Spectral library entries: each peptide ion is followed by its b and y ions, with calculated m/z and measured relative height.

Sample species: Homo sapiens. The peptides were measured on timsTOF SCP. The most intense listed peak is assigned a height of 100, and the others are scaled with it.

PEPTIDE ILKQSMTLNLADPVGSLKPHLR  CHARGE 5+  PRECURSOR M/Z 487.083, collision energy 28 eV
```
609.851 <100> y(11)^2
503.811 <86> y(9)^2
325.708 <71> y(5)^2
802.449 <68> b(7)
454.277 <67> y(8)^2
650.410 <65> y(5)
522.315 <58> y(4)
227.175 <54> b(2)
701.401 <54> b(6)
425.767 <53> y(7)^2
552.338 <53> y(10)^2
850.526 <32> y(7)
907.547 <30> y(8)
```

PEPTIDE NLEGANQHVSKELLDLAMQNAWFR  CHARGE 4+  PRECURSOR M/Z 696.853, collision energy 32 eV
```
579.304 <100> y(4)
228.134 <93> b(2)
693.347 <82> y(5)
411.206 <80> y(6)^2
654.321 <75> b(12)^2
357.177 <69> b(3)
739.385 <67> y(12)^2
916.979 <66> b(17)^2
476.727 <59> y(7)^2
508.267 <57> y(3)
867.953 <52> y(14)^2
952.446 <52> y(7)
322.187 <45> y(2)
824.918 <43> b(15)^2
710.863 <41> b(13)^2
727.337 <41> b(7)
1251.594 <40> y(10)
1050.496 <38> b(10)
1023.483 <35> y(8)
767.405 <31> b(14)^2
821.405 <25> y(6)
803.906 <22> y(13)^2
485.235 <19> b(5)
982.499 <8> b(18)^2
```

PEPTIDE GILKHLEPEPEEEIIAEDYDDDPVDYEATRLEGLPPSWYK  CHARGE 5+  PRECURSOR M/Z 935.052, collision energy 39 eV
```
412.292 <100> b(4)
777.393 <89> y(6)
310.176 <74> y(2)
864.464 <74> b(15)^2
686.859 <73> b(12)^2
509.290 <70> b(9)^2
1118.550 <69> y(19)^2
583.287 <68> y(4)
557.816 <65> b(10)^2
962.976 <65> y(16)^2
1176.063 <63> y(20)^2
791.477 <62> b(7)
823.930 <59> y(14)^2
673.367 <58> y(11)^2
751.380 <58> b(13)^2
389.200 <48> y(6)^2
947.499 <47> y(8)
964.504 <47> b(17)^2
807.922 <46> b(14)^2
1022.018 <45> b(18)^2
284.197 <42> b(3)
662.435 <39> b(6)
549.351 <36> b(5)
905.462 <34> y(15)^2
680.340 <24> y(5)
1061.036 <23> y(18)^2
1017.573 <18> b(9)
899.983 <11> b(16)^2
496.255 <9> y(3)
```

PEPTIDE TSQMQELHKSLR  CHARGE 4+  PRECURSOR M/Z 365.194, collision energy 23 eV
```
317.146 <100> b(3)
503.330 <81> y(4)
320.698 <74> y(5)^2
448.186 <60> b(4)
640.389 <55> y(5)
375.235 <42> y(3)
753.473 <14> y(6)
```

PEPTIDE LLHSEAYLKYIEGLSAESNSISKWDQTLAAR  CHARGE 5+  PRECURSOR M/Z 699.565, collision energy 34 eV
```
588.312 <100> y(10)^2
759.404 <95> b(13)^2
317.193 <94> y(3)
659.383 <90> y(6)
364.234 <87> b(3)
580.309 <81> b(5)
609.830 <81> b(10)^2
651.346 <81> b(6)
326.177 <71> b(6)^2
215.642 <69> y(4)^2
531.325 <68> y(5)
430.277 <66> y(4)
1175.617 <62> y(10)
480.749 <58> y(8)^2
745.392 <56> y(13)^2
927.493 <55> b(8)
788.908 <54> y(14)^2
932.463 <54> y(17)^2
666.372 <53> b(11)^2
774.410 <48> y(7)
853.429 <47> y(15)^2
959.501 <47> b(17)^2
1288.701 <47> y(11)
451.266 <44> b(4)
688.370 <43> y(12)^2
815.946 <42> b(14)^2
960.490 <39> y(8)
859.462 <38> b(15)^2
544.796 <37> y(9)^2
814.409 <37> b(7)
644.854 <8> y(11)^2
```

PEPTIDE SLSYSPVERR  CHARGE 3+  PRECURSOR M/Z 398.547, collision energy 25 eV
```
497.259 <100> y(8)^2
328.696 <70> y(5)^2
656.384 <70> y(5)
331.220 <58> y(2)
372.212 <44> y(6)^2
559.331 <15> y(4)
743.416 <6> y(6)
```

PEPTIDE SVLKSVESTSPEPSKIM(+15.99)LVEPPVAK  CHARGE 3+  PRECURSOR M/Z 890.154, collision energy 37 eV
```
300.192 <100> b(3)
414.271 <98> y(4)
640.366 <91> y(6)
869.476 <89> y(16)^2
511.324 <85> y(5)
620.870 <85> y(11)^2
515.319 <74> b(5)
712.913 <70> y(13)^2
963.516 <64> y(18)^2
1018.542 <53> b(10)
852.519 <52> y(8)
743.430 <50> b(7)
428.287 <39> b(4)
830.462 <14> b(8)
```

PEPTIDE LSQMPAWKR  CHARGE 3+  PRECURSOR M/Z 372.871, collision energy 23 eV
```
657.383 <100> y(5)
329.195 <97> y(5)^2
303.214 <89> y(2)
560.330 <78> y(4)
788.424 <55> y(6)
489.293 <52> y(3)
```

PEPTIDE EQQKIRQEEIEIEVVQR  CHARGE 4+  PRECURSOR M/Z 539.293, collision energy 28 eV
```
501.314 <100> y(4)
630.357 <99> y(5)
585.299 <71> b(9)^2
402.246 <64> y(3)
520.778 <60> b(8)^2
258.108 <58> b(2)
641.841 <48> b(10)^2
764.410 <44> y(12)^2
762.904 <42> b(12)^2
372.224 <38> y(6)^2
514.262 <37> b(4)
303.178 <36> y(2)
706.362 <33> b(11)^2
743.441 <32> y(6)
827.426 <29> b(13)^2
622.330 <27> y(10)^2
783.447 <6> b(6)
985.568 <6> y(8)
1169.591 <6> b(9)
```

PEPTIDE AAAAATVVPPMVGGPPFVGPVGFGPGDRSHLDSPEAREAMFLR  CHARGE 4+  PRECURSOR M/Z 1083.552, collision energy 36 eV
```
655.377 <100> b(8)
653.832 <80> y(11)^2
556.309 <67> b(7)
356.193 <55> b(5)
285.156 <51> b(4)
637.349 <49> y(5)
566.312 <48> y(4)
1079.592 <44> b(12)
957.984 <42> y(16)^2
497.269 <36> y(8)^2
457.241 <35> b(6)
1136.613 <35> b(13)
```

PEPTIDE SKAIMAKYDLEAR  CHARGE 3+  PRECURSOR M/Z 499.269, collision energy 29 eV
```
246.156 <100> y(2)
766.373 <87> y(6)
447.738 <67> y(7)^2
640.837 <61> y(11)^2
375.199 <54> y(3)
488.283 <52> y(4)
287.171 <44> b(3)
661.345 <44> b(12)^2
483.256 <39> y(8)^2
965.505 <38> y(8)
602.333 <35> b(6)
730.428 <30> b(7)
894.468 <29> y(7)
603.310 <27> y(5)
605.318 <27> y(10)^2
548.776 <23> y(9)^2
266.152 <15> b(5)^2
531.296 <14> b(5)
1096.546 <12> y(9)
```

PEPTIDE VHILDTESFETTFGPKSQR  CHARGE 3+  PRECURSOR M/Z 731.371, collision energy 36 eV
```
586.285 <100> b(10)^2
819.447 <90> y(7)
350.219 <88> b(3)
865.405 <74> y(15)^2
672.379 <69> y(6)
649.330 <67> y(11)^2
575.796 <65> y(10)^2
237.135 <59> b(2)
808.420 <49> b(7)
518.305 <48> y(4)
921.947 <38> y(16)^2
978.489 <23> y(17)^2
615.357 <22> y(5)
```